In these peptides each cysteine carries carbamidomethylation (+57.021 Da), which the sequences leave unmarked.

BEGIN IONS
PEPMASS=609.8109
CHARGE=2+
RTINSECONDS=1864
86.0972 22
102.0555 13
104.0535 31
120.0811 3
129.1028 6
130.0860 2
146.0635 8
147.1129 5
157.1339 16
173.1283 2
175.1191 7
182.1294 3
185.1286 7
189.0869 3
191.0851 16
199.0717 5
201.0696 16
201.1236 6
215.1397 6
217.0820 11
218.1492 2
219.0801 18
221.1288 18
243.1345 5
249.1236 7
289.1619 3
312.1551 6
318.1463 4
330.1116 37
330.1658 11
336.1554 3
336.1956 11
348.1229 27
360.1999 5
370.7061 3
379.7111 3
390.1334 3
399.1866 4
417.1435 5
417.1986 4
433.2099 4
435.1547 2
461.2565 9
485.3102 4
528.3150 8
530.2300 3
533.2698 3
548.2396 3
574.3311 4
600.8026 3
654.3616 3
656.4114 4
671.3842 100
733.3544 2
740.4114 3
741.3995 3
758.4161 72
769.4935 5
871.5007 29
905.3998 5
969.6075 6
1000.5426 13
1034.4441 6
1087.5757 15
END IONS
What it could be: {"MSELSPLTANR": "99%"}
Mods: none
Formula: C50H87N15O18S
Calculated monoisotopic mass: 1217.6074 Da
Mass error: -0.1 ppm
Matched intensity: 77%
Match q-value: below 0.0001
Species: Photorhabdus laumondii
Precursor neutral mass: 1217.607 Da
Ion assignments: 671.38 y(6)+, 758.42 y(7)+, 330.11 b(3)-H2O+, 104.05 M immonium, 871.50 y(8)+, 348.12 b(3)+, 86.10 L/I immonium, 219.08 b(2)+, 191.09 a(2)+, 201.07 b(2)-H2O+, 1087.58 y(10)+, 1000.54 y(9)+, 102.06 E immonium, 217.08 int SE, 336.20 y(6)++, 330.17 int SEL, 175.12 y(1)+, 312.16 int SEL-H2O, 201.12 int LS, 215.14 int LT, 243.13 int EL, 360.20 y(3)+, 199.07 int SE-H2O, 574.33 y(5)+, 417.20 int SELS, 654.36 y(6)-NH3+, 530.23 b(5)-H2O+, 379.71 y(7)++, 600.80 precursor-H2O++, 189.09 int SE-CO, 289.16 y(2)+, 548.24 b(5)+, 740.41 y(7)-H2O+, 370.71 y(7)-H2O++, 173.13 int LS-CO
Likely also present: TFSIIKPNAVK/2 at m/z 609.37, with 147.11 y(1)+, 249.12 b(2)+, 336.16 b(3)+, 528.32 y(5)+, 656.41 y(6)+, 769.49 y(7)+, 969.61 y(9)+

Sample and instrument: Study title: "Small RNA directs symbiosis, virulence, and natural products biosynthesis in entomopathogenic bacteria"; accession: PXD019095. The origin of the sample is Photorhabdus laumondii. The sample was digested using trypsin. Analysis was carried out on Q Exactive.